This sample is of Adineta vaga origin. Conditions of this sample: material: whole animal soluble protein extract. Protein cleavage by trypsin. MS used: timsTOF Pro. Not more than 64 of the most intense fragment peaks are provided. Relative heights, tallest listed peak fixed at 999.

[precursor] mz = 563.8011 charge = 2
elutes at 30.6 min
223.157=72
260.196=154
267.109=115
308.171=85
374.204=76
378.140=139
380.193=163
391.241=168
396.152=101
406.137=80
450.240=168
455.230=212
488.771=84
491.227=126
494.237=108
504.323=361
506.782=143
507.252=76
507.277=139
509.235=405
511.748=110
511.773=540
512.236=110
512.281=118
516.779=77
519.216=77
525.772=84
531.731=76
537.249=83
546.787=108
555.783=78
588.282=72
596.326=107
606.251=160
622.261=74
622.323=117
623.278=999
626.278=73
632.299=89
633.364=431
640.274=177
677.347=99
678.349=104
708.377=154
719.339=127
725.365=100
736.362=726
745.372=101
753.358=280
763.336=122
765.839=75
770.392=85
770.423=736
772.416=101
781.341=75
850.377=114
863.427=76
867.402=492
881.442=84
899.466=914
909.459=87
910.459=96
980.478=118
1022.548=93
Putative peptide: NIEHEIMLK [99%]
Elemental formula: C49H83N13O15S; Calculated mass: 1125.5852 Da; Precursor mass error: +2.1 ppm; Share of listed intensity explained: 60%; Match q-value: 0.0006; Precursor neutral mass: 1125.588 Da
Peak labels: y2 = 260.196, y3 = 391.241, y4 = 504.323, y5 = 633.364, y6 = 770.423, y7 = 899.466, y7(2+) = 450.240, y8(2+) = 506.782, b4 = 494.237, b5 = 623.278, b6 = 736.362, b7 = 867.402, b8 = 980.478, y3-NH3 = 374.204, y7-H2O = 881.442, b5-NH3 = 606.251, b6-NH3 = 719.339, b7-NH3 = 850.377, int. EH = 267.109, int. EHE-H2O = 378.140, int. IEH = 380.193, int. EHE = 396.152, int. IEHE = 509.235